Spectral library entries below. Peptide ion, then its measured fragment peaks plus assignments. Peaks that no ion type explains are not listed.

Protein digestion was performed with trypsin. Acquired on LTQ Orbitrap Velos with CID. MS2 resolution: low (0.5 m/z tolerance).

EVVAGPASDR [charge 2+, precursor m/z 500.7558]
175.1 4 y1
201.2 7 a2
211.1 4 b2-H2O
229.1 9 b2
272.2 3 y2-H2O
290.1 6 y2
300.1 3 a3
310.2 30 b3-H2O
328.2 10 b3
337.2 8 y7(2+)
371.2 15 a4
377.2 10 y3
381.3 32 b4-H2O
382.3 4 b4-H2O iso1
386.7 48 y8(2+)
399.2 12 b4
438.2 27 b5-H2O
439.3 6 b5-H2O iso1
448.1 3 y4
456.3 12 b5
457.4 5 b5 iso1
491.8 71 p-H2O(2+)
545.3 55 y5
546.3 10 y5 iso1
602.3 100 y6
603.3 16 y6 iso1
606.3 8 b7-H2O
673.3 62 y7
674.3 15 y7 iso1
693.4 3 b8-H2O
772.5 33 y8
773.5 8 y8 iso1
826.5 3 b9
Probability: 99%

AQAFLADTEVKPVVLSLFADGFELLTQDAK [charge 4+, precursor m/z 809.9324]
333.1 17 y3
461.2 24 y4
562.3 100 y5
563.3 27 y5 iso1
636.4 15 b12(2+)
675.3 54 y6
676.4 21 y6 iso1
788.6 50 y7
789.6 23 y7 iso1
835.7 36 b16(2+)
892.5 92 b17(2+)
917.6 39 y8
918.5 15 y8 iso1
965.9 49 b18(2+)
983.7 21 y18(2+)
1001.5 73 b19(2+)
1046.6 26 b10
1047.6 21 b10 iso1
1058.9 39 b20(2+)
1064.7 24 y9
1087.4 46 b21(2+)
1121.6 26 y10
1122.6 18 y10 iso1
1160.9 16 b22(2+)
1174.7 13 b11
1225.5 64 b23(2+)
1236.7 13 y11
1282.0 66 b24(2+)
Probability: 99%

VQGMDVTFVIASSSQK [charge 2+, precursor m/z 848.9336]
285.1 4 b3
362.2 5 y3
449.2 12 y4
513.2 6 b5-H2O
514.3 8 b5-NH3
531.3 10 b5
536.2 31 y5
537.2 7 y5 iso1
607.3 68 y6
608.3 12 y6 iso1
612.3 6 b6-H2O
613.3 6 b6-NH3
630.3 24 b6
631.3 8 b6 iso1
713.2 9 b7-H2O
720.4 56 y7
721.4 20 y7 iso1
731.4 10 b7
732.5 5 b7 iso1
735.5 4 y14(2+)
790.6 9 y15-H2O(2+)
799.7 20 y15(2+)
819.4 50 y8
820.6 18 y8 iso1
839.8 14 p-H2O(2+)
860.5 5 b8-H2O
966.5 55 y9
967.6 20 y9 iso1
977.4 22 b9
978.6 9 b9 iso1
1067.6 100 y10
1068.6 56 y10 iso1
1072.5 6 b10-H2O
1090.6 22 b10
1091.6 14 b10 iso1
1161.6 18 b11
1162.7 10 b11 iso1
1166.7 27 y11
1167.6 15 y11 iso1
1230.7 5 b12-H2O
1248.7 6 b12
1249.6 4 b12 iso1
1281.7 40 y12
1282.7 19 y12 iso1
1412.9 6 y13
1413.8 5 y13 iso1
1469.8 68 y14
1470.8 47 y14 iso1
Probability: 99%

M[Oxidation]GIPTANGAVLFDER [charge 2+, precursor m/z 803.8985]
290.1 2 a3
304.2 3 y2
318.1 21 b3
419.2 5 y3
566.4 4 y4
569.4 2 b6-H2O
645.5 35 y12(2+)
673.4 2 a7
679.4 13 y5
680.5 2 y5 iso1
778.5 5 y6
794.7 10 p-H2O(2+)
906.5 7 y8
928.6 6 b10
929.6 2 b10 iso1
1020.4 13 y9
1021.3 5 y9 iso1
1024.6 2 b11-NH3
1091.5 5 y10
1092.5 2 y10 iso1
1171.6 2 b12-NH3
1188.6 3 b12
1192.7 2 y11
1272.8 5 y12-NH3
1289.7 100 y12
1290.7 49 y12 iso1
1303.7 7 b13
Probability: 99%

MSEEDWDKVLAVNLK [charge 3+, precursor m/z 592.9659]
442.9 4 y8(2+)
473.3 5 y4
477.2 2 b4
544.4 16 y5
545.4 4 y5 iso1
560.7 4 b9(2+)
617.5 3 b10(2+)
651.1 6 y11(2+)
657.5 14 y6
658.5 4 y6 iso1
715.6 14 y12(2+)
756.2 12 y7
757.2 6 y7 iso1
780.1 48 y13(2+)
823.6 100 y14(2+)
893.3 3 b7
1021.4 3 b8
1022.5 2 b8 iso1
1120.5 3 b9
1121.4 1 b9 iso1
Probability: 99%